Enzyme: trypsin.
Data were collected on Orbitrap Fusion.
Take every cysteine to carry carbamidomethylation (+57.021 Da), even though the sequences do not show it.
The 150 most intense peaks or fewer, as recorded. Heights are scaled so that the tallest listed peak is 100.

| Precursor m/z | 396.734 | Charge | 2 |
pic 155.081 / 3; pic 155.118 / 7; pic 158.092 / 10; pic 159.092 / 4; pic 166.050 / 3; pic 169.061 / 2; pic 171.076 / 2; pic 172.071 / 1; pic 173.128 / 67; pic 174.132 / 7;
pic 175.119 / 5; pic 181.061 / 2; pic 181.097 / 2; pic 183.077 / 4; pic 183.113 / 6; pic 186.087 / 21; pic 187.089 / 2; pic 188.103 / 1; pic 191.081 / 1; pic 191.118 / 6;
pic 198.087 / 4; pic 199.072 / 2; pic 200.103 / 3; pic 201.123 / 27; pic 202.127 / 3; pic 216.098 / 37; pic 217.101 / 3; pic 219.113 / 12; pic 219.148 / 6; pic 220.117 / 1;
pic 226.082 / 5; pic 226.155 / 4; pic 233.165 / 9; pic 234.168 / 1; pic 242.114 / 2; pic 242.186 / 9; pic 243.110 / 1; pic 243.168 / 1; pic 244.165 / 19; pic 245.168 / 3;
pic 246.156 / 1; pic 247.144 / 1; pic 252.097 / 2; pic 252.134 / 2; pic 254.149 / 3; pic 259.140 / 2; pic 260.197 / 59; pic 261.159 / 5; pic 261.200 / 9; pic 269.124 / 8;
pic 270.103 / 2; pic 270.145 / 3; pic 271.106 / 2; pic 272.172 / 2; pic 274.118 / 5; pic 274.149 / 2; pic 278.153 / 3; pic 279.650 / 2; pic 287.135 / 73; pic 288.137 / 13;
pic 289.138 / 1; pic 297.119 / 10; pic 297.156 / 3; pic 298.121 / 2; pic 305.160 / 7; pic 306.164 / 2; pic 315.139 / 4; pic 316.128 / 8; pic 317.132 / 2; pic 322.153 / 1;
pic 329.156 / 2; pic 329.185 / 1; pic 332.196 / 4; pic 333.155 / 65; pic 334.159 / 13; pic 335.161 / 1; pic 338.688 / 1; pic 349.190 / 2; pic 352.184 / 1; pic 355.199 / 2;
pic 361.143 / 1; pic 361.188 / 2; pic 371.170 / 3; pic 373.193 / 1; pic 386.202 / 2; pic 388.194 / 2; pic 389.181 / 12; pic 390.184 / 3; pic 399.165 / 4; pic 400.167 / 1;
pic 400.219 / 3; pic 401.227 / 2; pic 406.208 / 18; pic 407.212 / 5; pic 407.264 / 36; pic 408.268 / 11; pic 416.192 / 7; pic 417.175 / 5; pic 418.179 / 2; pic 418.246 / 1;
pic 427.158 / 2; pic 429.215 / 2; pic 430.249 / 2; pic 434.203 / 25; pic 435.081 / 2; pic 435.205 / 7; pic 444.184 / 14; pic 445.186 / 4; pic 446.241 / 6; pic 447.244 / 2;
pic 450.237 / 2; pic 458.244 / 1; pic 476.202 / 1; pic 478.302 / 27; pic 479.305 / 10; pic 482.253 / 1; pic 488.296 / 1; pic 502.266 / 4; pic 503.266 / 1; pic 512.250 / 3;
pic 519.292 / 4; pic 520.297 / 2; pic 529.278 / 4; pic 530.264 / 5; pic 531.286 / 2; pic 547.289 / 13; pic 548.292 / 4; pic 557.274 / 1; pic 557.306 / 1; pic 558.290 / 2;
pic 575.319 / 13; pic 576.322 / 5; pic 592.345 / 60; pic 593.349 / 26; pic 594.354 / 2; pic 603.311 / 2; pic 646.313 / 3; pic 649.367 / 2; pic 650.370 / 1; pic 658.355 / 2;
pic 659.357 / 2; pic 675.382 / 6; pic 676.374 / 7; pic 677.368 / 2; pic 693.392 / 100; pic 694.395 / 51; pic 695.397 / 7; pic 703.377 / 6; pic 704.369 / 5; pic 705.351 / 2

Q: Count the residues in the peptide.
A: Its length is 7 residues.

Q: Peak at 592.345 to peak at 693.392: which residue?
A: Gap of 101.047 observed, consistent with residue mass 101.048 for threonine (T).

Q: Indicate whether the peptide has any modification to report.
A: No, none to report.

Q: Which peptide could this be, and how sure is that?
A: VTNAFLK
How sure: high

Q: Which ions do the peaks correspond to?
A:
- 158.092: int NA-CO
- 173.128: a2
- 174.132: a2 isotope
- 183.113: b2-H2O
- 186.087: int NA
- 187.089: int NA isotope
- 188.103: int TN-CO
- 191.118: int AF-CO
- 198.087: int TN-H2O
- 201.123: b2
- 202.127: b2 isotope
- 216.098: int TN
- 217.101: int TN isotope
- 219.113: int AF
- 220.117: int AF isotope
- 233.165: int FL-CO
- 234.168: int FL-CO isotope
- 242.186: y2-H2O
- 243.168: y2-NH3
- 260.197: y2
- 261.159: int FL
- 261.200: y2 isotope
- 269.124: int TNA-H2O
- 287.135: int TNA
- 288.137: int TNA isotope
- 289.138: int TNA 2nd isotope
- 297.156: b3-H2O
- 332.196: int AFL
- 333.155: int NAF
- 334.159: int NAF isotope
- 335.161: int NAF 2nd isotope
- 338.688: y6-NH3^2
- 386.202: b4
- 407.264: y3
- 408.268: y3 isotope
- 434.203: int TNAF
- 435.205: int TNAF isotope
- 446.241: int NAFL
- 447.244: int NAFL isotope
- 478.302: y4
- 479.305: y4 isotope
- 575.319: y5-NH3
- 576.322: y5-NH3 isotope
- 592.345: y5
- 593.349: y5 isotope
- 594.354: y5 2nd isotope
- 675.382: y6-H2O
- 693.392: y6
- 694.395: y6 isotope
- 695.397: y6 2nd isotope

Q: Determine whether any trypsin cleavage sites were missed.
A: No, none.